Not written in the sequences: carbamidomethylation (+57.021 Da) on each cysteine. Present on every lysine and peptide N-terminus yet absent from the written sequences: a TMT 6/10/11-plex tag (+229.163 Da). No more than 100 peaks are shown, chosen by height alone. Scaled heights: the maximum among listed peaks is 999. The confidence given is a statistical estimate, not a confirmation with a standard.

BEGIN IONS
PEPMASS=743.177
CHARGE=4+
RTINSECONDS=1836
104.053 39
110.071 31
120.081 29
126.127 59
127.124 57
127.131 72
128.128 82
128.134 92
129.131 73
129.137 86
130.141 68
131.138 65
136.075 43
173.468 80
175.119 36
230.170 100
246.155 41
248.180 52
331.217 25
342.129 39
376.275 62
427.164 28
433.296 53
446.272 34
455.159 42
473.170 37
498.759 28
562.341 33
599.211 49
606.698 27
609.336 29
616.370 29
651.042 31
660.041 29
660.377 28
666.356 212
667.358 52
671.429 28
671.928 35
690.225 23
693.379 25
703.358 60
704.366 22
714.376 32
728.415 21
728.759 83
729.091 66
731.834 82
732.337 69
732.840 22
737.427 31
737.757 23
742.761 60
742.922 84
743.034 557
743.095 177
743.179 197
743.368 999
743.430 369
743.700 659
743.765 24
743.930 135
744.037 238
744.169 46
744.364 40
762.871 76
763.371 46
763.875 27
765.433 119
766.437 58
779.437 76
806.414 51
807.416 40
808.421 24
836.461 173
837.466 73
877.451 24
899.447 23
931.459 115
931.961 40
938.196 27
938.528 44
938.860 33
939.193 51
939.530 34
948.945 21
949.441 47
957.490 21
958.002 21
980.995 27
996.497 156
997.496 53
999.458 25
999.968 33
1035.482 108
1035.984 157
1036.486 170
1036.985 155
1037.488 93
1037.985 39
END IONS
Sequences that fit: no peptide assigned
Measured neutral mass: 2968.679 Da

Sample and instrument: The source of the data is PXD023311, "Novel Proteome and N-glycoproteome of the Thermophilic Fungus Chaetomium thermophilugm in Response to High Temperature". organism=Thermochaetoides thermophila. The sample: strain: CGMCC 3.17990; material: mycelium; medium: CCM medium; time: 3 days growth; temperature: 30, 50 and 55 °C mixed in one TMT set; fraction: 17. Protease used: trypsin. MS2 spectra: HCD, acquired on Q Exactive Plus.